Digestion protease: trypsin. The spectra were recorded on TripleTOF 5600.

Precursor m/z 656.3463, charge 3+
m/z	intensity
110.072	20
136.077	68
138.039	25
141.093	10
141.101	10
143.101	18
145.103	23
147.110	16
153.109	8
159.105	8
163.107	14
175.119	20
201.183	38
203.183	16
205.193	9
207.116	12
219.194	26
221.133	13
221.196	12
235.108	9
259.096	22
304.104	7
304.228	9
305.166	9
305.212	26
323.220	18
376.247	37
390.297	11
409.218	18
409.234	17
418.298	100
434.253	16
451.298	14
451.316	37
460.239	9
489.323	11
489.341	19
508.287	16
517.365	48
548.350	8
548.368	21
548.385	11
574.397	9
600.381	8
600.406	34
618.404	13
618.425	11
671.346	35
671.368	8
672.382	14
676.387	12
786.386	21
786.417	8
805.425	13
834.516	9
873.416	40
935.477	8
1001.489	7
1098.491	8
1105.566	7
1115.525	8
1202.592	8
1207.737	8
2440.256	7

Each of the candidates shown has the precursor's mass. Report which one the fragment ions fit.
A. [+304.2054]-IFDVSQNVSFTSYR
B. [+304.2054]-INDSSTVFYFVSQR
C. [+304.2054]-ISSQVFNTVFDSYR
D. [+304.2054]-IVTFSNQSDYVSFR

Choose D, [+304.2054]-IVTFSNQSDYVSFR. Matched b and y ions per candidate: 2 for A, 2 for B, 3 for C and 10 for D.

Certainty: near certain, 99%
Fragment assignments:
mz,ion
175.12,y1
409.22,y3
508.29,y4
671.35,y5
786.39,y6
873.42,y7
1115.53,y9
418.30,b1
517.37,b2
618.40,b3
305.17,y2-NH3
1098.49,y9-NH3
600.41,b3-H2O
834.52,b5-H2O
390.30,a1
136.08,Y immonium
305.21,intact tag